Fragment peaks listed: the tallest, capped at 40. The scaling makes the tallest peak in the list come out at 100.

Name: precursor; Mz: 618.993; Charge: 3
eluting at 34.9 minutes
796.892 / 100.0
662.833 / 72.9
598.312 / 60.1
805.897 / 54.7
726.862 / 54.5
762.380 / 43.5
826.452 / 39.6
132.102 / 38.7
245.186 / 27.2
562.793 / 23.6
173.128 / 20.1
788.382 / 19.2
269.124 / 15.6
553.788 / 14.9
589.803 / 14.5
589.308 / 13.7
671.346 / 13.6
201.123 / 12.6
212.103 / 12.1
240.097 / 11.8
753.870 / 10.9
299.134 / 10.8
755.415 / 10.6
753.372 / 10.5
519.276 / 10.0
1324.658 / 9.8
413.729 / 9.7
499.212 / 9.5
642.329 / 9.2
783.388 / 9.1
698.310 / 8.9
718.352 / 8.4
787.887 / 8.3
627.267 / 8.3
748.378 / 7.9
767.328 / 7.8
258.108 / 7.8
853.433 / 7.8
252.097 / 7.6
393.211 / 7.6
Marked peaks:
  132.102 y1
  245.186 y2
  642.329 b5
  755.415 b6
  826.452 b7
  413.729 b7^2
  519.276 b9^2
  562.793 b10^2
  598.312 b11^2
  1324.658 b12
  662.833 b12^2
  726.862 b13^2
  762.380 b14^2
  805.897 b15^2
  553.788 b10-H2O^2
  589.308 b11-H2O^2
  589.803 b11-NH3^2
  718.352 b13-NH3^2
  753.372 b14-H2O^2
  753.870 b14-NH3^2
  796.892 b15-H2O^2
  853.433 b16-H2O^2
  173.128 int(SI-CO)
  201.123 int(SI)
  212.103 int(PN)
  240.097 int(EQ-H2O)
  258.108 int(EQ)
  299.134 int(PNS)
  499.212 int(PNSAE)
Candidates:
#1 KRNQDLAPNSAEQASIL (prob. 0.99)
Intensity explained: 86%
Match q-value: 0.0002
Taxon: Homo sapiens
Measured neutral mass: 1853.957 Da
Order not shown by the fragments: K1-D5, P8-N9

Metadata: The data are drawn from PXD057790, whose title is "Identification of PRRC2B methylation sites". organism=Homo sapiens. Anti-HA immunoprecipitation from HEK 293T cells; S-trap digestion with chymotrypsin, reduction and alkylation, Oasis HLB cleanup; nanoAcquity nanoLC on Q Exactive Plus, DDA Top10; Proteome Discoverer search for arginine methylation. Sample details: strain: HEK 293T; extract: chymotrypsin digest. The digestion used chymotrypsin. The peptide ions were fragmented by HCD.